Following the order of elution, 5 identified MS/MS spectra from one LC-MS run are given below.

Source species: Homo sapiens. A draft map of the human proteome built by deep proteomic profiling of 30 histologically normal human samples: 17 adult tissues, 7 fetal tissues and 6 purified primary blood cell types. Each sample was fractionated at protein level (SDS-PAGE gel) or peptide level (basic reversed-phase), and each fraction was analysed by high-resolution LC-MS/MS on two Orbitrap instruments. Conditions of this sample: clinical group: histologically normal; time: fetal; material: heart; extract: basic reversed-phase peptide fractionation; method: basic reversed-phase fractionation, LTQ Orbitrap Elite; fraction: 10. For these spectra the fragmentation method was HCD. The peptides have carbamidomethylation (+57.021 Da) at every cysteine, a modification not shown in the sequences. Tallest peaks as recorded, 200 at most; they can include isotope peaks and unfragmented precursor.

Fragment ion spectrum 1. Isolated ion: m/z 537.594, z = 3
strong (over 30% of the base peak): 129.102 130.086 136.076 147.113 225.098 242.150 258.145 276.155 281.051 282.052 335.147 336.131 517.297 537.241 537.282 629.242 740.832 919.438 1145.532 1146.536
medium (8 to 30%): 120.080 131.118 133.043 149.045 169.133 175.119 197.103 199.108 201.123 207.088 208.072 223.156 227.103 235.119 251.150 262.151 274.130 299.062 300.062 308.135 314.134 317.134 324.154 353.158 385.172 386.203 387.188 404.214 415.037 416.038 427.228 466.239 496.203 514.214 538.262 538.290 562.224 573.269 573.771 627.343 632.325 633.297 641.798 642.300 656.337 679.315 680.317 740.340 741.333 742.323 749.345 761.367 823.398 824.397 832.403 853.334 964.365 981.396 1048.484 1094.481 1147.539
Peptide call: IQSHPESAEDLQEK
Confidence: 0.99
Other possibilities: -
Explained intensity: 59% | Backbone bonds with an ion: 13 of 13 | Protein: Spectrin alpha chain, non-erythrocytic 1 (SPTAN1, Q13813) | Order not shown by the fragments: none
Identified fragments: 1145.532 -> y10, 225.098 -> int. SH, 129.102 -> y1-H2O, 147.113 -> y1, 1146.536 -> y10+i, 335.147 -> int. QSH-H2O, 258.145 -> y2-H2O, 517.297 -> y4, 919.438 -> y8, 276.155 -> y2, 629.242 -> int. PESAED, 740.832 -> y13-NH3²⁺, 242.150 -> b2, 130.086 -> y1-NH3, 197.103 -> int. SH-CO, 353.158 -> int. QSH, 740.340 -> y13-H2O²⁺, 632.325 -> y5, 227.103 -> int. PE, 387.188 -> y3-NH3, 404.214 -> y3, 741.333 -> y13-NH3²⁺+i, 573.269 -> y10²⁺, 199.108 -> int. PE-CO, 761.367 -> y6, 386.203 -> y3-H2O, 641.798 -> y11²⁺, 1094.481 -> b10, 832.403 -> y7, 207.088 -> int. SH-H2O, 1048.484 -> y9, 749.345 -> y13²⁺, 235.119 -> int. HP, 573.771 -> y10²⁺+i, 642.300 -> y11²⁺+i, 1147.539 -> y10+2i, 466.239 -> b4, 514.214 -> int. PESAE, 385.172 -> int. PESA, 314.134 -> int. PES

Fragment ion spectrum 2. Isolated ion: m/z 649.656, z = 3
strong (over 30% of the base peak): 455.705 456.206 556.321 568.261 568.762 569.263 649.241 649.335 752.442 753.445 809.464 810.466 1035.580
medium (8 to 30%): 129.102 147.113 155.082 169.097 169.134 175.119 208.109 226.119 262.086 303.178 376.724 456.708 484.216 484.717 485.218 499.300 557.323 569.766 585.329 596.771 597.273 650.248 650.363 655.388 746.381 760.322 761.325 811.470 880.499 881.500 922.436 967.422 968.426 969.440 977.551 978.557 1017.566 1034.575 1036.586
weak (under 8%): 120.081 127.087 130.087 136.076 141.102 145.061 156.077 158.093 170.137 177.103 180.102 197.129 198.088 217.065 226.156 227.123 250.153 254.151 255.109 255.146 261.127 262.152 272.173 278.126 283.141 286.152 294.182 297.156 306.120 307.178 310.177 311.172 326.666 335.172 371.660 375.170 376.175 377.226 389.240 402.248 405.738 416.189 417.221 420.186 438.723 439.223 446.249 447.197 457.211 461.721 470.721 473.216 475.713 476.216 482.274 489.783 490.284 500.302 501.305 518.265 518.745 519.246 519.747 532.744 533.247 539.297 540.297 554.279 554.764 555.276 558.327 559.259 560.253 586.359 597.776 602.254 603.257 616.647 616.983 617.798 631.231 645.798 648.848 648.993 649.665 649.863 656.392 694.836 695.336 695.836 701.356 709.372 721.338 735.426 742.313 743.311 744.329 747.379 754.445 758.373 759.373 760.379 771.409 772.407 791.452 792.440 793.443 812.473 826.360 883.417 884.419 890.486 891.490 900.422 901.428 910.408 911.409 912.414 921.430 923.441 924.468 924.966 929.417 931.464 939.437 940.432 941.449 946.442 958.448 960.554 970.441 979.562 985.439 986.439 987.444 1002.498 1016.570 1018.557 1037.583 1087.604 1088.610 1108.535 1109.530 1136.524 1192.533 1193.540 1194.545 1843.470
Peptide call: (+42.01)-GDRGETGPAGPTGPVGPVGAR
Confidence: 0.90
Other possibilities: -
Explained intensity: 28% | Backbone bonds with an ion: 9 of 20 | Order not shown by the fragments: D2-T12, G19-A20
Identified fragments: 809.464 -> y9, 810.466 -> y9+i, 556.321 -> y6, 752.442 -> y8, 753.445 -> y8+i, 557.323 -> y6+i, 811.470 -> y9+2i, 499.300 -> y5, 175.119 -> y1, 655.388 -> y7, 226.119 -> int. GPA, 376.724 -> y8²⁺, 303.178 -> y3, 656.392 -> y7+i, 754.445 -> y8+2i, 500.302 -> y5+i, 924.468 -> y20²⁺, 792.440 -> y9-NH3, 377.226 -> y8²⁺+i, 793.443 -> y9-NH3+i, 311.172 -> int. GPVG, 558.327 -> y6+2i, 286.152 -> y3-NH3, 539.297 -> y6-NH3, 812.473 -> y9+3i, 254.151 -> int. GPV, 283.141 -> int. GPAG, 924.966 -> y20²⁺+i, 616.983 -> y20³⁺+i, 158.093 -> y1-NH3, 227.123 -> int. GPA+i, 616.647 -> y20³⁺, 649.665 -> parent³⁺, 250.153 -> y5²⁺, 402.248 -> y4, 501.305 -> y5+2i, 482.274 -> y5-NH3, 540.297 -> y6-NH3+i

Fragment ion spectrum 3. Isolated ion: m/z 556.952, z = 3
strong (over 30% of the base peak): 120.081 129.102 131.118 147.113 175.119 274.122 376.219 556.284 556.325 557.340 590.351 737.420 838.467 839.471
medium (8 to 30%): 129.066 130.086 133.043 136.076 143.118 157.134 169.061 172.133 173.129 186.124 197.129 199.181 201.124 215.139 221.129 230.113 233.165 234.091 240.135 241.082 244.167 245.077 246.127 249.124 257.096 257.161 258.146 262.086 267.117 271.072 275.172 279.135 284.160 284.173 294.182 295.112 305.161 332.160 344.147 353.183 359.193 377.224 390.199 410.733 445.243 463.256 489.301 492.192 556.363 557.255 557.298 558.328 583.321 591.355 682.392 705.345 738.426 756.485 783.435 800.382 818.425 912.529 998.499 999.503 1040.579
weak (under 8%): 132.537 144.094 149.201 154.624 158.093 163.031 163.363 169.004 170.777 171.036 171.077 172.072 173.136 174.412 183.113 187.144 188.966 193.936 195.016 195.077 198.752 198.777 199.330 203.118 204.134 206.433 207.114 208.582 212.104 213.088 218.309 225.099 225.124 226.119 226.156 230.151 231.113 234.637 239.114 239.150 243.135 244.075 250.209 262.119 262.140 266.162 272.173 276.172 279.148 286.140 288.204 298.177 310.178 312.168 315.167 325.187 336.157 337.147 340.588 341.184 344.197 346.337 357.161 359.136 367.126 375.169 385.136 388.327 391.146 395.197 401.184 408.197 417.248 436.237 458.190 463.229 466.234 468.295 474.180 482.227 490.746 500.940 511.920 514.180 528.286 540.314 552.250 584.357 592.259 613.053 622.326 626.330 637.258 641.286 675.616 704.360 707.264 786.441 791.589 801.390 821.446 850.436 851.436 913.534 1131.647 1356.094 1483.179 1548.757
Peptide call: (+42.01)-LCNKLCTFTITQK
Confidence: 0.85
Other possibilities: LCNK(+42.01)LCTFTITQK (0.10)
Positional isomers that this scan does not fully resolve.
Explained intensity: 28% | Backbone bonds with an ion: 8 of 12 | Protein: E3 ubiquitin-protein ligase UBR4 (UBR4, Q5T4S7) | Order not shown by the fragments: L1-L5
Identified fragments (first sequence): 838.467 -> y7, 376.219 -> y3, 129.102 -> y1-H2O, 147.113 -> y1, 590.351 -> y5, 737.420 -> y6, 120.081 -> immonium F, 839.471 -> y7+i, 258.146 -> y2-NH3, 275.172 -> y2, 998.499 -> y8, 130.086 -> y1-NH3, 489.301 -> y4, 738.426 -> y6+i, 257.161 -> y2-H2O, 410.733 -> y7-H2O²⁺, 591.355 -> y5+i, 359.193 -> y3-NH3, 133.043 -> immonium C(cam), 377.224 -> y3+i, 463.256 -> int. TFTI, 999.503 -> y8+i, 375.169 -> int. LCT, 821.446 -> y7-NH3, 357.161 -> int. LCT-H2O, 490.746 -> y8-H2O²⁺, 276.172 -> y2+i

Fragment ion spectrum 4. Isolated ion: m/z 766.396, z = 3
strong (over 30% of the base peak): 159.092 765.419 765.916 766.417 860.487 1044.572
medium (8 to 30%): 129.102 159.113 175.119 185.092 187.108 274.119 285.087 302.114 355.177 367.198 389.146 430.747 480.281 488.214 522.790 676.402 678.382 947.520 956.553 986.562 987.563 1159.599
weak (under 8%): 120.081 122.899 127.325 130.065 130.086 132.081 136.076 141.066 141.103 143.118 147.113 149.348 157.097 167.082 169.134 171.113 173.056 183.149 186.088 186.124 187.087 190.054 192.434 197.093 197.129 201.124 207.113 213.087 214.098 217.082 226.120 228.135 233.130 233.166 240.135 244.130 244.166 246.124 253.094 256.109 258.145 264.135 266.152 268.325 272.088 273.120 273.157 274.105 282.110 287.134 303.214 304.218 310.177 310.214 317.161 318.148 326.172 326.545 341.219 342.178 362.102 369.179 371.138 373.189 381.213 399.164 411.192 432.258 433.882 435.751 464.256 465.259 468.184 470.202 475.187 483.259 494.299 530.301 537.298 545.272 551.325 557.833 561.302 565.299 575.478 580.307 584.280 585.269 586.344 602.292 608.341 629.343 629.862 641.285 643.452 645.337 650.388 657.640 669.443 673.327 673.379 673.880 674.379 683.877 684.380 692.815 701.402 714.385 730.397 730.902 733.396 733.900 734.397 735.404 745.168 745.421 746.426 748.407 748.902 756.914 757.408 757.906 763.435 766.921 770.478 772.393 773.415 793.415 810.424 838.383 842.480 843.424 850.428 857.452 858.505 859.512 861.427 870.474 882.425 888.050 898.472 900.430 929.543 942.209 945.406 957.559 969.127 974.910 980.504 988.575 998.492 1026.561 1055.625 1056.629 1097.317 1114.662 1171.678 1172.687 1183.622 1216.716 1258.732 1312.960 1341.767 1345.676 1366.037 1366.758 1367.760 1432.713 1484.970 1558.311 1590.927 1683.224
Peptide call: (+42.01)-YTRFRVSWDPSPSPVLGYK
Confidence: 0.99
Other possibilities: -
Explained intensity: 53% | Backbone bonds with an ion: 12 of 18 | Protein: Collagen alpha-1(XII) chain (COL12A1, Q99715) | Order not shown by the fragments: Y1-V6, P14-V15
Identified fragments: 1044.572 -> y10, 860.487 -> y8, 159.092 -> immonium W, 389.146 -> int. SWD, 302.114 -> int. WD, 1159.599 -> y11, 947.520 -> y9, 676.402 -> y6, 187.108 -> int. VS, 274.119 -> int. SW, 129.102 -> y1-H2O, 522.790 -> y10²⁺, 185.092 -> int. PS, 430.747 -> y8²⁺, 488.214 -> int. VSWD, 480.281 -> y4, 159.113 -> int. VS-CO, 355.177 -> int. VSW-H2O, 367.198 -> y3, 136.076 -> immonium Y, 745.421 -> y7-H2O, 1026.561 -> y10-H2O, 246.124 -> int. SW-CO, 763.435 -> y7, 147.113 -> y1, 381.213 -> int. PSPV, 157.097 -> int. PS-CO, 213.087 -> int. DP, 565.299 -> int. PSPSPV, 130.086 -> y1-NH3, 1432.713 -> y13, 1345.676 -> y12, 120.081 -> immonium F, 494.299 -> int. PSPVL, 369.179 -> int. PSPS, 197.129 -> int. PV, 256.109 -> int. SW-H2O, 746.426 -> y7-H2O+i, 465.259 -> y9-H2O²⁺, 310.177 -> y2, 580.307 -> y11²⁺, 167.082 -> int. PS-H2O, 842.480 -> y8-H2O, 310.214 -> int. PVL, 530.301 -> int. PVLGY, 373.189 -> int. VSW, 143.118 -> int. LG-CO, 171.113 -> int. LG, 399.164 -> int. WDP, 371.138 -> int. SWD-H2O, 169.134 -> int. PV-CO

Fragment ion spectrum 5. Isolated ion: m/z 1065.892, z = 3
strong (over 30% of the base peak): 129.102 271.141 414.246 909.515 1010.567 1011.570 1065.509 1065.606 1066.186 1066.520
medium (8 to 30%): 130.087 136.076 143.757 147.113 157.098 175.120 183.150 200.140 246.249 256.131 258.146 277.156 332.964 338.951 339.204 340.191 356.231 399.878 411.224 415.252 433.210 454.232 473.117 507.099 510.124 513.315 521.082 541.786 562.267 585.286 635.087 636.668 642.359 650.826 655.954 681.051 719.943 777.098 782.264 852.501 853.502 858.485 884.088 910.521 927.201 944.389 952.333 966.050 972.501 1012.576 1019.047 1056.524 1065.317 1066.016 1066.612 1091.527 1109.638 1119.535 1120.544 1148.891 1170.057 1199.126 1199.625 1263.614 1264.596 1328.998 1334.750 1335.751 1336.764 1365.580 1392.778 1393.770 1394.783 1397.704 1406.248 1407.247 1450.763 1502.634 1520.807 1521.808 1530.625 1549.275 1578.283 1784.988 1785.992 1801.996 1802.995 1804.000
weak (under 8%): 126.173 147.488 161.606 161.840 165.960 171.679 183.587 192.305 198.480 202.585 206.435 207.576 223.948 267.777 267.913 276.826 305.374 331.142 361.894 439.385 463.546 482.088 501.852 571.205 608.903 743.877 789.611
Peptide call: (+42.01)-VNIGGAGSYIYEKPLAEGPQVTGPIEVPAAR
Confidence: 0.90
Other possibilities: -
Explained intensity: 32% | Backbone bonds with an ion: 12 of 30 | Protein: Cysteine-rich protein 2 (CRIP2, P52943) | Order not shown by the fragments: V1-N2, I3-K13, P14-A16, E17-G18, P19-Q20, P24-I25, P28-A30
Identified fragments: 414.246 -> y4, 1010.567 -> y10, 1011.570 -> y10+i, 909.515 -> y9, 1109.638 -> y11, 1802.995 -> y18+i, 910.521 -> y9+i, 175.120 -> y1, 852.501 -> y8, 1119.535 -> b11-H2O, 1784.988 -> y18-NH3, 1801.996 -> y18, 513.315 -> y5, 642.359 -> y6, 1804.000 -> y18+2i, 1012.576 -> y10+2i, 853.502 -> y8+i, 1785.992 -> y18-NH3+i, 136.076 -> immonium Y, 1520.807 -> y15, 411.224 -> int. PLAE, 1521.808 -> y15+i, 340.191 -> int. PIE, 1120.544 -> b11-H2O+i, 415.252 -> y4+i, 256.131 -> b2, 339.204 -> int. VPAA, 258.146 -> int. VTG, 1334.750 -> y13